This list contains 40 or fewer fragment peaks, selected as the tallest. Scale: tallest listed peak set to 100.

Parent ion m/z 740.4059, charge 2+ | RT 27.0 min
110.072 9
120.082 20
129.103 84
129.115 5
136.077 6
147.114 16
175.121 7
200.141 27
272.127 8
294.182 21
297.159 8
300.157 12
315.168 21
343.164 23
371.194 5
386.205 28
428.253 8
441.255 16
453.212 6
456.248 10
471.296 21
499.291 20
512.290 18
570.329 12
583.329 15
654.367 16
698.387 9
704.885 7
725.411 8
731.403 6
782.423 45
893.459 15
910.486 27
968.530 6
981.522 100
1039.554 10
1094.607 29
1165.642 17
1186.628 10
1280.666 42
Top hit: AKDAIAQGAAAAFFK
Certainty: firm
PTMs: none; Formula: C68H106N18O19; Monoisotopic mass: 1478.7882 Da; Matched intensity: 91%; Bonds covered: 14 of 14; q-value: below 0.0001; Protein: Anthranilate phosphoribosyltransferase (trpD, A0A4P6HNZ5); Position in protein: 317-331; Observed mass: 1478.797 Da; Residues the ladder does not order: none
Ion assignments:
110.072 9 ?
120.082 20 imm F
129.103 84 y1-H2O
129.115 5 ?
136.077 6 ?
147.114 16 y1
175.121 7 ?
200.141 27 b2
272.127 8 ?
294.182 21 y2
297.159 8 b3-H2O
300.157 12 int DAI
315.168 21 b3
343.164 23 ?
371.194 5 int DAIA
386.205 28 b4
428.253 8 int KDAI
441.255 16 y3
453.212 6 ?
456.248 10 ?
471.296 21 a5
499.291 20 b5
512.290 18 y4
570.329 12 b6
583.329 15 y5
654.367 16 y6
698.387 9 b7
704.885 7 y14++
725.411 8 y7
731.403 6 precursor-H2O++
782.423 45 y8
893.459 15 y9-NH3
910.486 27 y9
968.530 6 b11
981.522 100 y10
1039.554 10 b12
1094.607 29 y11
1165.642 17 y12
1186.628 10 b13
1280.666 42 y13

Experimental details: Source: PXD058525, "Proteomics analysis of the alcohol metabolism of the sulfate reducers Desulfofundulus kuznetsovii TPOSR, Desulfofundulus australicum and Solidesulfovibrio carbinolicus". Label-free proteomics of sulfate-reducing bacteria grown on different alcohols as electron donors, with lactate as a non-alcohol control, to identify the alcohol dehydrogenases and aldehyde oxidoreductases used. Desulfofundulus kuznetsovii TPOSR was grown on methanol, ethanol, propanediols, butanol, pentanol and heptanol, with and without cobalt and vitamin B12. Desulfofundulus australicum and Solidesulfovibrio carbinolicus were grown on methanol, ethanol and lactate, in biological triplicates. Conditions of this sample: material: cells; genotype: wild type; treatment: electron donor: ethanol; dose: 20 mM; medium: sulfate basal medium with cobalt and vitamin B12; time: mid-exponential phase. The protease used was trypsin. The fragmentation method was HCD, and the measurements were made on Orbitrap Exploris 480.